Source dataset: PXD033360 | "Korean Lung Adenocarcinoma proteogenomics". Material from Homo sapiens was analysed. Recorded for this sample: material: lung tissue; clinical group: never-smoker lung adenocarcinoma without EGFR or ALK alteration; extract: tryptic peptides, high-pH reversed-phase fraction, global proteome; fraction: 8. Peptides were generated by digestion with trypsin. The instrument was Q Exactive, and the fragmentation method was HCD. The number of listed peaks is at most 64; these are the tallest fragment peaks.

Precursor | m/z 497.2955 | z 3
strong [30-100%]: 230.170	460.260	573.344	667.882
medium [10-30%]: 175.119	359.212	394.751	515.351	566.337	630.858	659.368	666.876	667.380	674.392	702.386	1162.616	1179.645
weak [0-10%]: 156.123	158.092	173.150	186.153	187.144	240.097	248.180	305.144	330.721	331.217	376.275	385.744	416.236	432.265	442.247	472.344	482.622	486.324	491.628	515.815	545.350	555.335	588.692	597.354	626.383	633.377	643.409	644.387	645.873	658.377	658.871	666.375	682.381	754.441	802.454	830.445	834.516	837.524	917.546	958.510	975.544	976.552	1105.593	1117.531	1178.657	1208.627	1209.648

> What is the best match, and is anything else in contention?
(+229.16)-ETLEQQK(+229.16)R (firm)

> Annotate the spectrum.
m/z 230.17: cleaved tag
m/z 460.26: b2+
m/z 573.34: b3+
m/z 175.12: y1+
m/z 702.39: b4+
m/z 394.75: y4++
m/z 359.21: b1+
m/z 566.34: y7++
m/z 515.35: y2-NH3+
m/z 674.39: a4+
m/z 331.22: a1+
m/z 643.41: y3-NH3+
m/z 830.45: b5+
m/z 545.35: a3+
m/z 442.25: b2-H2O+
m/z 802.45: a5+
m/z 432.27: a2+
m/z 515.82: y6++
m/z 330.72: y3++
m/z 958.51: b6+
m/z 158.09: y1-NH3+
m/z 555.34: b3-H2O+